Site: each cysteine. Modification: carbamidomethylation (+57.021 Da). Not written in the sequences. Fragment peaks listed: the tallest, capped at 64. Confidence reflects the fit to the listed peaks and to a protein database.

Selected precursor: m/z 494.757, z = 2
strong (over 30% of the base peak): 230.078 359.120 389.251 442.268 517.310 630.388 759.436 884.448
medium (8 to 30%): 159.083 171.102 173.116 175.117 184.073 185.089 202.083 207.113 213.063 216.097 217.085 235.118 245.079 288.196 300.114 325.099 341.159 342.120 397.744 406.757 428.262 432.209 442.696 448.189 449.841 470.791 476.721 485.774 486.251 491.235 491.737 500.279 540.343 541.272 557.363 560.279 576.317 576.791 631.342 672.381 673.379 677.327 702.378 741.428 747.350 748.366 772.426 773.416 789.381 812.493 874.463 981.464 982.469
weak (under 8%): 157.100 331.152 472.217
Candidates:
  NDEIQTIR: 0.99
Modified residues: none | Intensity explained: 41% | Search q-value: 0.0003 | Source protein: Bradyzoite-formation deficient protein 1 (BFD1, S8GIB3) | Measured neutral mass: 987.499 Da
Annotated peaks: y1 175.117; y3 389.251; y4 517.310; y5 630.388; y6 759.436; y7 874.463; b2 230.078; b3 359.120; y4-NH3 500.279; y6-H2O 741.428; a2 202.083; internal DE 245.079

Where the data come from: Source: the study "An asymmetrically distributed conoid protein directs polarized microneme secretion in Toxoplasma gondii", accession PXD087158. The sample was taken from Toxoplasma gondii ME49. The sample: extract: streptavidin enrichment of biotinylated proteins, in-gel tryptic digest. Enzymatic digestion was performed using trypsin.